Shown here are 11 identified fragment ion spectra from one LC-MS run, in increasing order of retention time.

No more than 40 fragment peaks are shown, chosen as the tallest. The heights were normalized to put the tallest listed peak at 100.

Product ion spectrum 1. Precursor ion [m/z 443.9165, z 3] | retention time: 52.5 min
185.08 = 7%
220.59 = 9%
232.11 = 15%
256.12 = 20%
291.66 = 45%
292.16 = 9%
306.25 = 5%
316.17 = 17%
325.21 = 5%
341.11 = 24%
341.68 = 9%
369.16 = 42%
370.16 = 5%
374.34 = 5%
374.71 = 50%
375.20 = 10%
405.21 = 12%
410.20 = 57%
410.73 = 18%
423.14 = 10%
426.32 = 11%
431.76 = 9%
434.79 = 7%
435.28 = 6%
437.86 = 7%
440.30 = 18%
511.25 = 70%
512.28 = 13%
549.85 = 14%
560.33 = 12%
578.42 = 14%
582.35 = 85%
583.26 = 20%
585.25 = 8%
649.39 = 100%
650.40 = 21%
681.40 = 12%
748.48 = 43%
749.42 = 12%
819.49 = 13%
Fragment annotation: 232.11 -> y2+ | 369.16 -> y3+ | 185.08 -> y3++ | 440.30 -> y4+ | 511.25 -> y5+ | 256.12 -> y5++ | 582.35 -> y6+ | 291.66 -> y6++ | 681.40 -> y7+ | 341.11 -> y7++ | 649.39 -> b3+ | 325.21 -> b3++ | 748.48 -> b4+ | 374.71 -> b4++ | 819.49 -> b5+ | 410.20 -> b5++ | 549.85 -> b8++ | 560.33 -> b2-H2O+ | 578.42 -> b2+ or b9++ | 370.16 -> y3+ isotope | 512.28 -> y5+ isotope | 583.26 -> y6+ isotope | 650.40 -> b3+ isotope | 749.42 -> b4+ isotope
Likeliest peptide: [TMTpro]-WSAVAAAHGR [99%]
PTMs: a TMTpro tag on the N-terminus
Calculated monoisotopic mass: 1328.7274 Da
Organism: Streptomyces formicae
Order taken from the database: W1-A3, G9-R10

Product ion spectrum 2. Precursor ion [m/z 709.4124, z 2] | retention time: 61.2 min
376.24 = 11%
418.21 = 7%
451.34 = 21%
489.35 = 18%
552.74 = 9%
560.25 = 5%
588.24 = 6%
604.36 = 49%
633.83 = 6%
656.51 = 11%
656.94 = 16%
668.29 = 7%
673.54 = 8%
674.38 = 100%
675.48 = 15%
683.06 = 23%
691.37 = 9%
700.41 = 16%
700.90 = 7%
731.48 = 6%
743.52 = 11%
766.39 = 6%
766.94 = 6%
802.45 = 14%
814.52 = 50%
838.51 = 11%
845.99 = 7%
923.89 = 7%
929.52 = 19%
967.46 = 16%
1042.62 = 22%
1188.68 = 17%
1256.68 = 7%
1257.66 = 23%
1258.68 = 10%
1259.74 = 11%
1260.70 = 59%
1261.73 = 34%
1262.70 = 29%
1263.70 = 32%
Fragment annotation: 451.34 -> y1+ | 743.52 -> y3+ | 814.52 -> y4+ | 929.52 -> y5+ | 1042.62 -> y6+ | 376.24 -> b1+ | 489.35 -> b2+ | 604.36 -> b3+ | 838.51 -> b5+ | 967.46 -> b6+ | 700.41 -> precursor-H2O++
Likeliest peptide: [TMTpro]-ALDAYEK[TMTpro] [99%]
PTMs: a TMTpro tag on the N-terminus and a TMTpro tag on K7
Calculated monoisotopic mass: 1416.8110 Da
Organism: Streptomyces formicae
Order taken from the database: none

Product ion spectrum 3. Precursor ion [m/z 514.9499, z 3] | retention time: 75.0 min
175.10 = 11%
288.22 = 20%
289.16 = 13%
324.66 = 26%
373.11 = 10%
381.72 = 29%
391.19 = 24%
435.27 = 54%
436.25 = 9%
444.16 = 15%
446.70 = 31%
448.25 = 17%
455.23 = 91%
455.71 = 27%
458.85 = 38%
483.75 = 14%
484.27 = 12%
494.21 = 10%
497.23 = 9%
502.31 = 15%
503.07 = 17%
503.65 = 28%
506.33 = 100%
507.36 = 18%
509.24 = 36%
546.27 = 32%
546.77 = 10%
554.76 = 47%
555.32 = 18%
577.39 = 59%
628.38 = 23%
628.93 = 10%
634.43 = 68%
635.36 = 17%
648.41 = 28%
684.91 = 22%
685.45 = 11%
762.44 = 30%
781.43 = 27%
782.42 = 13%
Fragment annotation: 175.10 -> y1+ | 288.22 -> y2+ | 435.27 -> y3+ | 506.33 -> y4+ | 634.43 -> y5+ | 781.43 -> y6+ | 391.19 -> y6++ | 448.25 -> y7++ | 483.75 -> y8++ | 577.39 -> b3+ | 648.41 -> b4+ | 762.44 -> b5+ | 381.72 -> b5++ | 455.23 -> b6++ | 554.76 -> b8++ | 628.38 -> b9++ | 684.91 -> b10++ | 509.24 -> precursor-H2O+++ | 436.25 -> y3+ isotope | 507.36 -> y4+ isotope | 635.36 -> y5+ isotope | 782.42 -> y6+ isotope
Likeliest peptide: [TMTpro]-SGQANFQAFLR [99%]
PTMs: a TMTpro tag on the N-terminus
Calculated monoisotopic mass: 1541.8275 Da
Organism: Streptomyces formicae
Order taken from the database: S1-Q3

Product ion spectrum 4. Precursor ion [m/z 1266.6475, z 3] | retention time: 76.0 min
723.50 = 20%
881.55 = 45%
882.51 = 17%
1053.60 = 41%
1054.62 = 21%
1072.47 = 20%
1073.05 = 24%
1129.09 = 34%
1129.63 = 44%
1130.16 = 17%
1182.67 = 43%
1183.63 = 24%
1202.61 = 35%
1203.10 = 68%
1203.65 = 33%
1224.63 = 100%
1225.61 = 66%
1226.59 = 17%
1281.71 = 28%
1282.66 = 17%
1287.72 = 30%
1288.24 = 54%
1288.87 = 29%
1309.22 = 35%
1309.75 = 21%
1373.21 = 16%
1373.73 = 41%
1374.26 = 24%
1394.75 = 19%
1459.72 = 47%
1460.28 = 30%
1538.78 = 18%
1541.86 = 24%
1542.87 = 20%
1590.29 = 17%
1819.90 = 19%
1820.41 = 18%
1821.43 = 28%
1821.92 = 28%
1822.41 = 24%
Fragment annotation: 723.50 -> y5+ | 881.55 -> y7+ | 1053.60 -> y9+ | 1182.67 -> y10+ | 1281.71 -> y11+ | 1394.75 -> y12+ | 1541.86 -> y13+ | 1287.72 -> y19++ | 1224.63 -> b8+ | 1072.47 -> b13++ | 1129.09 -> b14++ | 1202.61 -> b15++ | 1373.21 -> b18++ | 882.51 -> y7+ isotope | 1054.62 -> y9+ isotope | 1183.63 -> y10+ isotope | 1225.61 -> b8+ isotope | 1282.66 -> y11+ isotope | 1542.87 -> y13+ isotope
Likeliest peptide: [TMTpro]-LSDC[Carbamidomethyl]QSNDPTK[TMTpro]C[Carbamidomethyl]EIFIVEGDSAGGSAK[TMTpro] [90%]
PTMs: a TMTpro tag on the N-terminus, carbamidomethylation on C4, a TMTpro tag on K11, carbamidomethylation on C12 and a TMTpro tag on K27
Calculated monoisotopic mass: 3796.9069 Da
Organism: Streptomyces formicae
Order taken from the database: L1-D8, P9-E13, G19-D20, S21-A22, G23-K27

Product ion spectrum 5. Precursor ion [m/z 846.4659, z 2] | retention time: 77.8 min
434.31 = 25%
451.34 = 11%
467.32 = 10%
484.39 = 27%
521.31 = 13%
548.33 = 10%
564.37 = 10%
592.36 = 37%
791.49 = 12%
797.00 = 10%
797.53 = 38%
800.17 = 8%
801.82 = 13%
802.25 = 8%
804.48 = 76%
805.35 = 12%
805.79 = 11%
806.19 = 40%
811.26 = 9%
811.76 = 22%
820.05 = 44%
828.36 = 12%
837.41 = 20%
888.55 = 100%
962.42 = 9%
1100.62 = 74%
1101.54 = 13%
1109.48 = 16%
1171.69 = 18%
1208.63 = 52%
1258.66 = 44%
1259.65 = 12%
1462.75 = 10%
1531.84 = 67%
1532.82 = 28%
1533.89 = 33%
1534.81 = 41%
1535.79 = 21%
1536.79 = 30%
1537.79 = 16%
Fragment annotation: 484.39 -> y4+ | 888.55 -> y8+ | 1100.62 -> y10+ | 1171.69 -> y11+ | 1258.66 -> y12+ | 434.31 -> b1+ | 521.31 -> b2+ | 592.36 -> b3+ | 804.48 -> b5+ | 962.42 -> b7+ | 1109.48 -> b8+ | 1208.63 -> b9+ | 467.32 -> y4-NH3+ | 564.37 -> a3+ | 837.41 -> precursor-H2O++ | 805.35 -> b5+ isotope | 1101.54 -> y10+ isotope | 1259.65 -> y12+ isotope
Likeliest peptide: [TMTpro]-ESAPDSAFVPVLR [99%]
PTMs: a TMTpro tag on the N-terminus
Calculated monoisotopic mass: 1690.9215 Da
Organism: Streptomyces formicae
Order taken from the database: P4-D5, S6-A7, P10-R13

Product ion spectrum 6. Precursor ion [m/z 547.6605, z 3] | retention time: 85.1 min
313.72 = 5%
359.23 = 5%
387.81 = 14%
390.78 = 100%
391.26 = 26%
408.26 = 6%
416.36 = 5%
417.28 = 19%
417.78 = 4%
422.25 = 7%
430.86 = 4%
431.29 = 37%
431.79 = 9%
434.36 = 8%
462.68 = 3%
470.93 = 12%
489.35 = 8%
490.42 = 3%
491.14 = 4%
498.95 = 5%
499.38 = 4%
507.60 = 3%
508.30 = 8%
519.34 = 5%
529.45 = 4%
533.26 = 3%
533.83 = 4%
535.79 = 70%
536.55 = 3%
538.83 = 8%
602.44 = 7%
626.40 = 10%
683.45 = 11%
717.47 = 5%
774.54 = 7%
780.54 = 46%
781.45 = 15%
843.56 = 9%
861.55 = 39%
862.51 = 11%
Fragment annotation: 359.23 -> y3+ | 416.36 -> y4+ | 529.45 -> y5+ | 626.40 -> y6+ | 313.72 -> y6++ | 683.45 -> y7+ | 780.54 -> y8+ | 390.78 -> y8++ | 434.36 -> y9++ | 489.35 -> b2+ | 602.44 -> b3+ | 717.47 -> b4+ | 774.54 -> b5+ | 387.81 -> b5++ | 861.55 -> b6+ | 431.29 -> b6++ | 508.30 -> b8++ | 843.56 -> b6-H2O+ | 470.93 -> b7-H2O++ | 490.42 -> b2+ isotope | 781.45 -> y8+ isotope | 862.51 -> b6+ isotope
Likeliest peptide: [TMTpro]-ALLDGSPGPLGALR [99%]
PTMs: a TMTpro tag on the N-terminus
Calculated monoisotopic mass: 1639.9582 Da
Organism: Streptomyces formicae
Order taken from the database: A1-L2, A12-R14

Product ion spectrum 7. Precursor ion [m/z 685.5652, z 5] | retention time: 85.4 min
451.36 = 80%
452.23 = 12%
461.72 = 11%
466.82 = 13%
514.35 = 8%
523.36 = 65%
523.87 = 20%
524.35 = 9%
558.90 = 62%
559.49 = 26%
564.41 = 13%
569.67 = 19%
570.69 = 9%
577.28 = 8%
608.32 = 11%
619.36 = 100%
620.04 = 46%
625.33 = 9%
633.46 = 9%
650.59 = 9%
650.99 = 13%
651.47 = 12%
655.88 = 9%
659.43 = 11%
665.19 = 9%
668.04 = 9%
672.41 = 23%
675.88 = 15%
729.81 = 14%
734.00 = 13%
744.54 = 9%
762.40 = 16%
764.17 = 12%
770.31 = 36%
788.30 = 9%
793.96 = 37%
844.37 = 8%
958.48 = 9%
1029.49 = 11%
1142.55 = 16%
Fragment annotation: 451.36 -> y1+ | 564.41 -> y2+ | 651.47 -> y3+ | 523.36 -> y7++ | 558.90 -> y8++ | 672.41 -> y10++ | 762.40 -> b5+ | 619.36 -> b9++ | 633.46 -> b4+ or y3-H2O+ | 452.23 -> y1+ isotope
Likeliest peptide: [TMTpro]-SVAAEC[Carbamidomethyl]TDVLDPAGYGAVQVAPPAESLK[TMTpro] [90%]
PTMs: a TMTpro tag on the N-terminus, carbamidomethylation on C6 and a TMTpro tag on K28
Calculated monoisotopic mass: 3422.7889 Da
Organism: Streptomyces formicae
Order taken from the database: S1-E5, C6-V9, L10-V18, Q19-V20, P22-E25

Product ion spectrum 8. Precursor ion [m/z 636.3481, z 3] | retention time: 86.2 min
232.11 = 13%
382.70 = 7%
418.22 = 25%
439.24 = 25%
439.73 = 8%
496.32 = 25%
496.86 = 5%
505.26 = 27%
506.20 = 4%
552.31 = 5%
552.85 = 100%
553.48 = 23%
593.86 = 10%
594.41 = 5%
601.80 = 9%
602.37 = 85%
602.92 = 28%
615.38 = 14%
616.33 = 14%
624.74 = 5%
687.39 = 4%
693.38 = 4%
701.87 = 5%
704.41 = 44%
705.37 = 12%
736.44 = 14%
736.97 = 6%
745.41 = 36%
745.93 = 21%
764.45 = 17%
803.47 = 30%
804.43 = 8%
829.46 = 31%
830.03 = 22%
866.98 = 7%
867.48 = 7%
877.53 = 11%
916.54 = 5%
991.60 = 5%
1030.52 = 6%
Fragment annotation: 232.11 -> y2+ | 418.22 -> y3+ | 505.26 -> y4+ | 704.41 -> y6+ | 803.47 -> y7+ | 916.54 -> y8+ | 1030.52 -> y9+ | 693.38 -> b4+ | 764.45 -> b5+ | 382.70 -> b5++ | 877.53 -> b6+ | 439.24 -> b6++ | 991.60 -> b7+ | 496.32 -> b7++ | 552.85 -> b8++ | 602.37 -> b9++ | 701.87 -> b11++ | 745.41 -> b12++ | 866.98 -> b14++ | 615.38 -> y5-H2O+ | 687.39 -> y6-NH3+ | 829.46 -> b13-H2O++ | 736.44 -> a5+ or b12-H2O++ | 506.20 -> y4+ isotope | 705.37 -> y6+ isotope | 804.43 -> y7+ isotope
Likeliest peptide: [TMTpro]-GTTEAINLVAQSWGR [99%]
PTMs: a TMTpro tag on the N-terminus
Calculated monoisotopic mass: 1906.0233 Da
Organism: Streptomyces formicae
Order taken from the database: G1-E4, A10-Q11

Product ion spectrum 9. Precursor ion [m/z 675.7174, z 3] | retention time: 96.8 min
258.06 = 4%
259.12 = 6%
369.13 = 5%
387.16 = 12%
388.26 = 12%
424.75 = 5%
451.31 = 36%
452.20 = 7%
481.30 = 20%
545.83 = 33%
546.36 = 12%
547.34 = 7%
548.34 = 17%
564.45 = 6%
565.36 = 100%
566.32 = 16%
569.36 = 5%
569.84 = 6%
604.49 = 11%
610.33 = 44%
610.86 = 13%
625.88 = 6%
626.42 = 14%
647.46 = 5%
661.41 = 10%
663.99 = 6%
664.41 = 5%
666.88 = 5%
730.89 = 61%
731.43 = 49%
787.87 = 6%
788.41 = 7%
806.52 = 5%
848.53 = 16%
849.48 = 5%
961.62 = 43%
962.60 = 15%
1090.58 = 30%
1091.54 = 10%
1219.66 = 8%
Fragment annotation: 451.31 -> y1+ | 565.36 -> y2+ | 806.52 -> y4+ | 604.49 -> b3+ | 848.53 -> b5+ | 424.75 -> b5++ | 961.62 -> b6+ | 481.30 -> b6++ | 1090.58 -> b7+ | 545.83 -> b7++ | 1219.66 -> b8+ | 610.33 -> b8++ | 730.89 -> b10++ | 787.87 -> b11++ | 548.34 -> y2-NH3+ | 661.41 -> y3-NH3+ | 452.20 -> y1+ isotope | 566.32 -> y2+ isotope | 849.48 -> b5+ isotope | 962.60 -> b6+ isotope | 1091.54 -> b7+ isotope
Likeliest peptide: [TMTpro]-SIVDEIEEQLNK[TMTpro] [99%]
PTMs: a TMTpro tag on the N-terminus and a TMTpro tag on K12
Calculated monoisotopic mass: 2024.1287 Da
Organism: Streptomyces formicae
Order taken from the database: S1-V3, D4-E5, Q9-L10

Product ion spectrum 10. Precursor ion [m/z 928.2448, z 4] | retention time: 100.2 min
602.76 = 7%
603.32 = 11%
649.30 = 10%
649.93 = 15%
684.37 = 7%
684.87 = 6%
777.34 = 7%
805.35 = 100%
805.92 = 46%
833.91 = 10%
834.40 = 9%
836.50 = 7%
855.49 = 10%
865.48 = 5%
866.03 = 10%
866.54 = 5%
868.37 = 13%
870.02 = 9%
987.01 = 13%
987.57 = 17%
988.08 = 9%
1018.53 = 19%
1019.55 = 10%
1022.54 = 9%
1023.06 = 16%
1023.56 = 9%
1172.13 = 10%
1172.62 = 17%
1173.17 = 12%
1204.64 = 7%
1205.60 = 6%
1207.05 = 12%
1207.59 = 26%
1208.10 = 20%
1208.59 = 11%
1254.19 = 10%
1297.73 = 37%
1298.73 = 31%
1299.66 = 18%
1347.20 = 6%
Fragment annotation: 1297.73 -> y12+ | 649.30 -> y12++ | 865.48 -> y13++ | 987.01 -> y15++ | 1023.06 -> y16++ | 1172.62 -> y19++ | 836.50 -> y20+++ | 1347.20 -> y21++ | 1018.53 -> b7+ | 1204.64 -> b8+ | 684.37 -> b9++ | 777.34 -> b11++ | 1207.59 -> b16++ | 1019.55 -> b7+ isotope | 1205.60 -> b8+ isotope | 1298.73 -> y12+ isotope
Likeliest peptide: [TMTpro]-DDGVVEVWYGELADQK[TMTpro]PQIDLVTDAVAR [90%]
PTMs: a TMTpro tag on the N-terminus and a TMTpro tag on K16
Calculated monoisotopic mass: 3708.9496 Da
Organism: Streptomyces formicae
Order taken from the database: D1-V7, G10-E11, D14-Q15, P17-R28

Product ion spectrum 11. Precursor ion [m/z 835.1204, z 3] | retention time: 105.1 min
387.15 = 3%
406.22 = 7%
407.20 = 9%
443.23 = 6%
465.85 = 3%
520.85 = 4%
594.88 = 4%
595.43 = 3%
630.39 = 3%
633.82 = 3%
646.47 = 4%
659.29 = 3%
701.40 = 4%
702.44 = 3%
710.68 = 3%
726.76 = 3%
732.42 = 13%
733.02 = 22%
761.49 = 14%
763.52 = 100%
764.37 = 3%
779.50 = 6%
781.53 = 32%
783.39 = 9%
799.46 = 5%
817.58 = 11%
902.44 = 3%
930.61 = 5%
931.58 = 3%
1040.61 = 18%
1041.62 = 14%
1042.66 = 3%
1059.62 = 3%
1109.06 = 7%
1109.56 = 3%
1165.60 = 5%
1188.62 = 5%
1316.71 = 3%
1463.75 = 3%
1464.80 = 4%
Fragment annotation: 630.39 -> y5+ | 701.40 -> y6+ | 1040.61 -> y9+ | 520.85 -> y9++ | 646.47 -> b3+ | 930.61 -> b6+ | 1059.62 -> b7+ | 1188.62 -> b8+ | 1316.71 -> b9+ | 1463.75 -> b10+ | 732.42 -> b10++ | 931.58 -> b6+ isotope
Likeliest peptide: [TMTpro]-DLLANVEEQFPEIADQVIR [90%]
PTMs: a TMTpro tag on the N-terminus
Calculated monoisotopic mass: 2502.3291 Da
Organism: Streptomyces formicae
Order taken from the database: D1-L3, A4-V6, P11-I13, D15-R19

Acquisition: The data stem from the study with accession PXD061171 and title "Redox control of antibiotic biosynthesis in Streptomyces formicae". Organism of origin: Streptomyces formicae. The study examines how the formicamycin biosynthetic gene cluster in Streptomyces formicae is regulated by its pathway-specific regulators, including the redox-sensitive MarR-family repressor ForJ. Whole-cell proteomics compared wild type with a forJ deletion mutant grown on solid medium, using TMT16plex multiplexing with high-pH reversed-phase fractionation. Sample conditions: material: whole-cell biomass; medium: SFM agar; time: 5 days growth. Digested with trypsin. Data were collected with CID fragmentation on Orbitrap Eclipse. Fragment tolerance: 0.5 m/z.